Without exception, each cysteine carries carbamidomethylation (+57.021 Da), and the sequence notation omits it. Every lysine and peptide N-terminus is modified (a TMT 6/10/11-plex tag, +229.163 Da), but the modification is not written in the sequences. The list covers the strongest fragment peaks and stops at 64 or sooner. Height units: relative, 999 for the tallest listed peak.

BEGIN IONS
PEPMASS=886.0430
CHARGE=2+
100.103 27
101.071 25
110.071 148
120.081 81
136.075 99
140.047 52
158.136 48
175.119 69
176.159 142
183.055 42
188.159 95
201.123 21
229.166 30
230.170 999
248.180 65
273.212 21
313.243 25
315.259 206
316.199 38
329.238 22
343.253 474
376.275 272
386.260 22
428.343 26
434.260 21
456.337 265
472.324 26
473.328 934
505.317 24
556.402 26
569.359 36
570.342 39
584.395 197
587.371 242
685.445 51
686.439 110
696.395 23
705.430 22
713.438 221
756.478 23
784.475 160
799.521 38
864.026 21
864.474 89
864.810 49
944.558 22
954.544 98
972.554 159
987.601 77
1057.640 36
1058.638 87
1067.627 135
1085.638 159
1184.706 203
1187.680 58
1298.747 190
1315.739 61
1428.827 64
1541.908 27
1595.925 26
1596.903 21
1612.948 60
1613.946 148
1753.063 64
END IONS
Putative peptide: LLQEATSLVNPK (0.99)
Modifications: only the fixed ones
Elemental formula: C74[13C]8H141N17[15N]2O23
Calculated monoisotopic mass: 1770.0657 Da
Precursor mass error: +3.3 ppm
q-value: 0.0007
Protein match: Uncharacterized protein (NEMVEDRAFT_v1g90881, A7RRA6)
Species: Nematostella vectensis
Observed mass: 1770.071 Da
Peak identities: 230.170 tag ion, 473.328 y2, 343.253 b1, 376.275 y1, 456.337 b2, 587.371 y3, 713.438 b4, 315.259 a1, 1184.706 b9, 584.395 b3, 1298.747 b10, 784.475 b5, 1085.638 b8, 972.554 b7, 1067.627 b8-H2O, 686.439 y4, 954.544 b7-H2O, 1058.638 y8, 987.601 y7, 1428.827 y11, 1315.739 y10, 1187.680 y9, 685.445 a4, 570.342 y3-NH3, 799.521 y5, 1057.640 a8, 569.359 y3-H2O, 428.343 a2, 556.402 a3, 101.071 Imm-Q, 756.478 a5, 944.558 a7, 201.123 int(SL)

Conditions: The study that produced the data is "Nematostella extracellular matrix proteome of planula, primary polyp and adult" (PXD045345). The sample was prepared from Nematostella vectensis. Sample details: material: decellularized mesoglea (extracellular matrix). Protease: trypsin. The experiment used Q Exactive as its mass spectrometer.